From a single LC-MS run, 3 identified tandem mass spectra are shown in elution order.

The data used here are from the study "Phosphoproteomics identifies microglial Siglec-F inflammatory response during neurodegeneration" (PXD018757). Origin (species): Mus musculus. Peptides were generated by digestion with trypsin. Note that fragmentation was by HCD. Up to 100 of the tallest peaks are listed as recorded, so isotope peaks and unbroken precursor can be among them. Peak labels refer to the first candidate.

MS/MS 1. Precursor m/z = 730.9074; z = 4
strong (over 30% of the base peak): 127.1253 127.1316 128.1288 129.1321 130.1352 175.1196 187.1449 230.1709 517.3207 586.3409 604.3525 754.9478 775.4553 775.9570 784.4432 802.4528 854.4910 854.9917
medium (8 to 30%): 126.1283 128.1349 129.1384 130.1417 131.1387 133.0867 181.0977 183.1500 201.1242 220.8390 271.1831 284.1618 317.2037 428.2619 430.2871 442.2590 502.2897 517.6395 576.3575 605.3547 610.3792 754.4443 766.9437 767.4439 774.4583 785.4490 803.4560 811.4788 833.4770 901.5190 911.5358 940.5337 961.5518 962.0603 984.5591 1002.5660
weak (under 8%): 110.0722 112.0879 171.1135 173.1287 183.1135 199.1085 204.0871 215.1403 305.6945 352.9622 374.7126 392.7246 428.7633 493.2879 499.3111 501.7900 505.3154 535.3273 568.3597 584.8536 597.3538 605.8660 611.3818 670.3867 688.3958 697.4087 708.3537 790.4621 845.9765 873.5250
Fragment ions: [(175.12, "y1"), (271.18, "y4^2"), (708.35, "y5"), (317.20, "b1"), (430.29, "b2"), (517.32, "b3"), (604.35, "b4"), (802.45, "b6"), (901.52, "b7"), (1002.57, "b8"), (610.38, "y5-H3PO4"), (305.69, "y5-H3PO4^2"), (605.87, "y9-H3PO4^2"), (670.39, "y10-H3PO4^2"), (775.46, "y12-H3PO4^2"), (854.49, "y14-H3PO4^2"), (961.55, "y16-H3PO4^2"), (499.31, "b3-H2O"), (586.34, "b4-H2O"), (784.44, "b6-H2O"), (984.56, "b8-H2O"), (576.36, "a4"), (774.46, "a6"), (873.53, "a7"), (171.11, "int PT-CO"), (173.13, "int LS-CO"), (181.10, "int PT-H2O"), (183.11, "int LS-H2O"), (187.14, "int TL-CO"), (199.11, "int PT"), (201.12, "int LS"), (215.14, "int TL"), (112.09, "imm. R-NH3"), (230.17, "cleaved tag"), (126.13, "tag reporter"), (127.13, "tag reporter"), (127.13, "tag reporter"), (128.13, "tag reporter"), (128.13, "tag reporter"), (129.13, "tag reporter"), (129.14, "tag reporter"), (130.14, "tag reporter"), (130.14, "tag reporter"), (131.14, "tag reporter"), (605.35, "b4 iso1"), (611.38, "y5-H3PO4 iso1"), (775.96, "y12-H3PO4^2 iso1"), (785.45, "b6-H2O iso1"), (803.46, "b6 iso1"), (854.99, "y14-H3PO4^2 iso1")]
Assignment: (tmt)-SLSSPTVTLSAPLEGAK(tmt)DS(ph)PIRR, 99%
Modifications: a TMT 6/10/11-plex tag on the N-terminus, a TMT 6/10/11-plex tag on K17 and phosphorylation on S19; Order taken from the database: P5-T6, L9-D18, P20-R22

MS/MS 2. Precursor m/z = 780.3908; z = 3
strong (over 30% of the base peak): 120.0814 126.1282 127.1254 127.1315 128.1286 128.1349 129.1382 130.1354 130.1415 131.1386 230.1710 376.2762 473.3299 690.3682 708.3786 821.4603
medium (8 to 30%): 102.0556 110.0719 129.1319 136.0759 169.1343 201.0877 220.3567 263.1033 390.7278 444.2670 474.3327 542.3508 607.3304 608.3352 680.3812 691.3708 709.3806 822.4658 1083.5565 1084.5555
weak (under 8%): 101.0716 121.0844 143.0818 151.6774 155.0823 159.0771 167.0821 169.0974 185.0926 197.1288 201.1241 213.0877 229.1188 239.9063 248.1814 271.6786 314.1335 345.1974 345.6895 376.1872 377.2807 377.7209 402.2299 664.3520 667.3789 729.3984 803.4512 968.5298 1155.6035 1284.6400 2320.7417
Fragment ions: [(376.28, "y1"), (473.33, "y2"), (345.20, "b1"), (444.27, "b2"), (607.33, "b3"), (708.38, "b4"), (821.46, "b5"), (968.53, "b6"), (1083.56, "b7"), (542.35, "y3-H3PO4"), (271.68, "y3-H3PO4^2"), (690.37, "b4-H2O"), (803.45, "b5-H2O"), (680.38, "a4"), (201.09, "int AE"), (201.12, "int EV-CO"), (229.12, "int EV"), (263.10, "int FD"), (376.19, "int IFD"), (102.06, "imm. E"), (120.08, "imm. F"), (136.08, "imm. Y"), (230.17, "cleaved tag"), (126.13, "tag reporter"), (127.13, "tag reporter"), (127.13, "tag reporter"), (128.13, "tag reporter"), (128.13, "tag reporter"), (129.13, "tag reporter"), (129.14, "tag reporter"), (130.14, "tag reporter"), (130.14, "tag reporter"), (131.14, "tag reporter"), (121.08, "imm. F iso1"), (377.28, "y1 iso1"), (474.33, "y2 iso1"), (608.34, "b3 iso1"), (691.37, "b4-H2O iso1"), (709.38, "b4 iso1"), (822.47, "b5 iso1"), (1084.56, "b7 iso1")]
Assignment: (tmt)-DVYTIFDAEVESTS(ph)PK(tmt), 95%
Modifications: a TMT 6/10/11-plex tag on the N-terminus, phosphorylation on S14 and a TMT 6/10/11-plex tag on K16; Order taken from the database: A8-S14

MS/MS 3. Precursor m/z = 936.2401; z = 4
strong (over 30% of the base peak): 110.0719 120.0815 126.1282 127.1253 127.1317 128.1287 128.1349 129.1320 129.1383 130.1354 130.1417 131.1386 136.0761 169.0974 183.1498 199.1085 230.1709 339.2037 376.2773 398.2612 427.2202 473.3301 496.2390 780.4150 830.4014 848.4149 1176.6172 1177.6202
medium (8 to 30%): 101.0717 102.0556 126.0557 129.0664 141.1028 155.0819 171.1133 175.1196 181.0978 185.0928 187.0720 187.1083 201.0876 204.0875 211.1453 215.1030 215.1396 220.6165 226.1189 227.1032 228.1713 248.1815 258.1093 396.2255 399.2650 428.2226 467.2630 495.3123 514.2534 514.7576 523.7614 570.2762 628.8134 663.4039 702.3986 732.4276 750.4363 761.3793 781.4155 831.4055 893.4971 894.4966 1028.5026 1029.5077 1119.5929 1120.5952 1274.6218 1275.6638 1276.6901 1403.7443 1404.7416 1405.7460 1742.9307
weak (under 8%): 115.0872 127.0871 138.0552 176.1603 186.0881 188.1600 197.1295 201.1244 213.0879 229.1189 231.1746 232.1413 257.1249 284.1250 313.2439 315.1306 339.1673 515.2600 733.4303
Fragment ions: [(175.12, "y1"), (232.14, "y2"), (570.28, "y6"), (780.42, "y8"), (893.50, "y9"), (1119.59, "y11"), (1176.62, "y12"), (1403.74, "y15"), (496.24, "b2"), (761.38, "b5"), (848.41, "b6"), (1274.62, "b10"), (398.26, "b2-H3PO4"), (495.31, "b3-H3PO4"), (663.40, "b5-H3PO4"), (750.44, "b6-H3PO4"), (830.40, "b6-H2O"), (1028.50, "b8-H2O"), (186.09, "int GAG"), (257.12, "int QGA"), (258.11, "int AGE"), (284.13, "int GPE"), (315.13, "int GAGE"), (339.20, "int PLQ"), (396.23, "int PLQG"), (427.22, "int PTLD"), (467.26, "int PLQGA"), (101.07, "imm. Q"), (102.06, "imm. E"), (110.07, "imm. H"), (230.17, "cleaved tag"), (126.13, "tag reporter"), (127.13, "tag reporter"), (127.13, "tag reporter"), (128.13, "tag reporter"), (128.13, "tag reporter"), (129.13, "tag reporter"), (129.14, "tag reporter"), (130.14, "tag reporter"), (130.14, "tag reporter"), (131.14, "tag reporter"), (231.17, "cleaved tag iso1"), (399.27, "b2-H3PO4 iso1"), (428.22, "int PTLD iso1"), (781.42, "y8 iso1"), (831.41, "b6-H2O iso1"), (894.50, "y9 iso1"), (1029.51, "b8-H2O iso1"), (1120.60, "y11 iso1"), (1177.62, "y12 iso1"), (1404.74, "y15 iso1"), (1405.75, "y15 iso2")]
Assignment: (tmt)-VS(ph)PPASPTLDVELGAGEAPLQGAVGPELPLGGSHGR, 99%
Modifications: a TMT 6/10/11-plex tag on the N-terminus and phosphorylation on S2; Order taken from the database: V1-S2, P3-A5, P7-D10, V11-Q21, G22-V24, P26-E27, P29-L30, G31-H34